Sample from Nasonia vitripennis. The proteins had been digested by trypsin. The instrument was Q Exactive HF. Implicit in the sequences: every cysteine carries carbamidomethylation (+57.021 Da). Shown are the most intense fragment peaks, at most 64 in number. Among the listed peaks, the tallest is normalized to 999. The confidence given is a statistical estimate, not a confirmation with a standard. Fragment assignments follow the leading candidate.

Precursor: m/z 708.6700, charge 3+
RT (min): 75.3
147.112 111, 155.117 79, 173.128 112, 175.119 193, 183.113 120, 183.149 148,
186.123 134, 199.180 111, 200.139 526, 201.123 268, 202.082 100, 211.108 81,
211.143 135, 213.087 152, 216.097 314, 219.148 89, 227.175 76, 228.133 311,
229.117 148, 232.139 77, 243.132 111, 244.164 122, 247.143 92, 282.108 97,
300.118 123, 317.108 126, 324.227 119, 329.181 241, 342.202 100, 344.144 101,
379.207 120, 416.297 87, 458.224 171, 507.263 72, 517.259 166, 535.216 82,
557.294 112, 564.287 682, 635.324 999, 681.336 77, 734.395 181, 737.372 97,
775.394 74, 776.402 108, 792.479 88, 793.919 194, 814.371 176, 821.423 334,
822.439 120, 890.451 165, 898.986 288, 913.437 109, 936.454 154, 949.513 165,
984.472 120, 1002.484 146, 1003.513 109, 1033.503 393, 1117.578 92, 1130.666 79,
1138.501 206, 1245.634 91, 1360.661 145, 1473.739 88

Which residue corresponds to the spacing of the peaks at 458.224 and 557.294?
The gap comes to 99.070. The residue that fits is valine (V), residue mass 99.068.

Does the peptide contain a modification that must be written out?
No modification to report.

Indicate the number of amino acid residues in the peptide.
21 residues in total.

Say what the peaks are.
175.119 y1 +R, 232.139 y2 +G, 379.207 y3 +F, 507.263 y4 +Q, 564.287 y5 +G, 635.324 y6 +A, 734.395 y7 +V, 821.423 y8 +S, 936.454 y9 +D, 1033.503 y10 +P, 517.259 y10^2+, 216.097 b2 +SQ, 329.181 b3 +L, 458.224 b4 +E, 557.294 b5 +V, 775.394 b7 +FA, 202.082 int SGG, 228.133 int VAG, 282.108 int PDS-H2O, 300.118 int PDS, 317.108 int SGGD, 342.202 int LEV

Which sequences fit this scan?
SQLEVFASGGDPDSVAGQFGR
Confidence in the match: 99%

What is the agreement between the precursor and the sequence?
The error is -1.8 ppm relative to the theoretical m/z of 708.6713.